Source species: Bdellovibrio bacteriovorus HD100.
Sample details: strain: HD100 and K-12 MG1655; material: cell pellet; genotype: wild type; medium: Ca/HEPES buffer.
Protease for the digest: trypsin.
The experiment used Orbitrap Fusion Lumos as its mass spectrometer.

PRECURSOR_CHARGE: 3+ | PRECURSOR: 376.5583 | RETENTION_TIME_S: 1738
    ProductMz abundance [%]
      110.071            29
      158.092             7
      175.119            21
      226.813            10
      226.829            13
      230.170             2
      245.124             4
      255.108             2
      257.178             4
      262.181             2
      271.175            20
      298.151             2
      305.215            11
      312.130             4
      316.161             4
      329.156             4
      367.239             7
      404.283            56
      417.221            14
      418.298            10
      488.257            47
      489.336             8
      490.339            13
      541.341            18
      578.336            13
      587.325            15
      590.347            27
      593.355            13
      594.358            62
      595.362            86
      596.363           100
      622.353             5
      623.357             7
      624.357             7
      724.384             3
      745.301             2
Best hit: [TMTpro]-VHVAAGNR
How sure: 99%
Also possible: none close
PTMs: a TMTpro tag on the N-terminus
Chemical formula: C42[13C]7H83N15[15N]2O13
Precursor mass error: -0.1 ppm
Cleavages seen: 5 of 7
From protein: Uncharacterized protein (Bd1160, Q6MNS7)
Residues: 321-328
Taxon: Bdellovibrio bacteriovorus
Residues whose order the peaks leave open: A5-N7
Peak annotations: 404.283 -> b1, 488.257 -> y5, 110.071 -> imm. H, 175.119 -> y1, 271.175 -> b2++, 541.341 -> b2, 587.325 -> y6, 417.221 -> y4, 305.215 -> whole tag, 158.092 -> y1-NH3, 329.156 -> y3-NH3, 724.384 -> y7